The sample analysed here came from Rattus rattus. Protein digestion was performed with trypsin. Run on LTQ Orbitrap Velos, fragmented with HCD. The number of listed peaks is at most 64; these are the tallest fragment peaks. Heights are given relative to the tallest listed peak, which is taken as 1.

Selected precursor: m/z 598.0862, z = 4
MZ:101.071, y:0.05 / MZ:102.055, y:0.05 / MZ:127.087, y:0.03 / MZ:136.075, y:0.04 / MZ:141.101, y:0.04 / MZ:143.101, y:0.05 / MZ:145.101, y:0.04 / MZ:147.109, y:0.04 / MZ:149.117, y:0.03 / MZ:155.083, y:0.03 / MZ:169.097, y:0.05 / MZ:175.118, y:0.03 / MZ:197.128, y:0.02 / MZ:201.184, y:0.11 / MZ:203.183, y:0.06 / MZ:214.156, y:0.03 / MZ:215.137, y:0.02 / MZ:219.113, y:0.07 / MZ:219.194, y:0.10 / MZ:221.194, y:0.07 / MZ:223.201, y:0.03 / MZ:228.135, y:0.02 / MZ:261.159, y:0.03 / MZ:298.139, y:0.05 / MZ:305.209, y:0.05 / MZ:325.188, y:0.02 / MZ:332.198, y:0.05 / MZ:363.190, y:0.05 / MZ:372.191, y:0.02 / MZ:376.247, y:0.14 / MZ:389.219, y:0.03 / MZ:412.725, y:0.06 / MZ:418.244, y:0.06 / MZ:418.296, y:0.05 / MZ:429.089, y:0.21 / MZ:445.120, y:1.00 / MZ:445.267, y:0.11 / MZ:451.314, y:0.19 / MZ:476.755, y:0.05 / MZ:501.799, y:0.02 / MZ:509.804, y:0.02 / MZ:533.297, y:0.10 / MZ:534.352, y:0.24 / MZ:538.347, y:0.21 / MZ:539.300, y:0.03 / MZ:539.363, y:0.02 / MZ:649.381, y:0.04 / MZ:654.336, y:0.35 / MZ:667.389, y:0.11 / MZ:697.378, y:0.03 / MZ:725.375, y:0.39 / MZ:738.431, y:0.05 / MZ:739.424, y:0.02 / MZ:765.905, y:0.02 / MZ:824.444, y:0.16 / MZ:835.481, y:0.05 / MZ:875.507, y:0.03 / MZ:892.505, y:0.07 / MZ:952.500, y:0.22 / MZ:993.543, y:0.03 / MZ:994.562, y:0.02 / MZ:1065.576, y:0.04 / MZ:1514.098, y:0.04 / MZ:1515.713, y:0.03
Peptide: (itraq8)-AYDAVQLFALTGPAESK(itraq8) (prob. 99%)
Formula: C95[13C]14H173N25[15N]2O32
Precursor mass error: +0.3 ppm
Protein match: Guanine nucleotide-binding protein G(z) subunit alpha (Gnaz, P19627)
Protein positions: 101-117
Measured neutral mass: 2388.316 Da
Peaks accounted for: immonium Q = 101.07, immonium E = 102.06, int. GP-CO = 127.09, immonium Y = 136.08, int. PA-CO = 141.10, int. GP = 155.08, int. PA = 169.10, int. LT-H2O = 197.13, int. LT = 215.14, int. FA = 219.11, int. VQ = 228.14, y2-NH3 2+ = 261.16, int. PAE = 298.14, intact tag = 305.21, y3-H2O 2+ = 325.19, int. LFA = 332.20, b1 = 376.25, int. QLF = 389.22, y5 2+ = 418.24, y1 = 451.31, y2 = 538.35, b2 = 539.30, y3-H2O = 649.38, b3 = 654.34, y3 = 667.39, a4 = 697.38, b4 = 725.38, y4 = 738.43, y4 iso1 = 739.42, b5 = 824.44, y5 = 835.48, y6 = 892.51, b6 = 952.50, y7 = 993.54, y7 iso1 = 994.56, b7 = 1065.58